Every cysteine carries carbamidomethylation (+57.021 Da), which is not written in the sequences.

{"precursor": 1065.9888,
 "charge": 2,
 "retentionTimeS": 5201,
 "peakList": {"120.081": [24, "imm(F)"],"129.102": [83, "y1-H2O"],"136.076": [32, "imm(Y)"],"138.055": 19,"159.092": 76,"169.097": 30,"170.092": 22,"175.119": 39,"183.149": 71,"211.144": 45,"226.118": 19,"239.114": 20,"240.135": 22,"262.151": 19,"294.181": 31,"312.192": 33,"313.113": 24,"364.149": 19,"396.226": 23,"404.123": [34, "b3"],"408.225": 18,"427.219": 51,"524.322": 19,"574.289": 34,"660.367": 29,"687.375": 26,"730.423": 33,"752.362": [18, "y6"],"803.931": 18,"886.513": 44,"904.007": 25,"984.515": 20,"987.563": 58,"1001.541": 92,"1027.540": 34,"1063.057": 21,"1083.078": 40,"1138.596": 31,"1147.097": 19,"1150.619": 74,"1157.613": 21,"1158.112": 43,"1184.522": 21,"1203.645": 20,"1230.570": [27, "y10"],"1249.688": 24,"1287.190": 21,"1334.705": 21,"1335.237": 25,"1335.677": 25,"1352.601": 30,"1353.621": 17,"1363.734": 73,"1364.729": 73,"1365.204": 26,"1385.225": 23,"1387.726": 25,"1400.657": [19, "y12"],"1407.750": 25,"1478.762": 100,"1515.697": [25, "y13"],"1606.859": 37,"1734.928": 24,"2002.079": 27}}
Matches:
#1 DQCIVDGLSYEVNQEFSK (confidence 90%)
Modifications: only the fixed ones | Calculated monoisotopic mass: 2129.9575 Da | Precursor mass error: +2.6 ppm | Protein match: Fibronectin (fn1b, A0A8C4NUH6) | Residues: 502-519 | Species: Dicentrarchus labrax | Measured neutral mass: 2129.963 Da

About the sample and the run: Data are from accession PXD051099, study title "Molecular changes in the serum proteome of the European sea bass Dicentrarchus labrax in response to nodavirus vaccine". The sample was prepared from Dicentrarchus labrax. Digestion: trypsin. Data were collected on Orbitrap Exploris 480.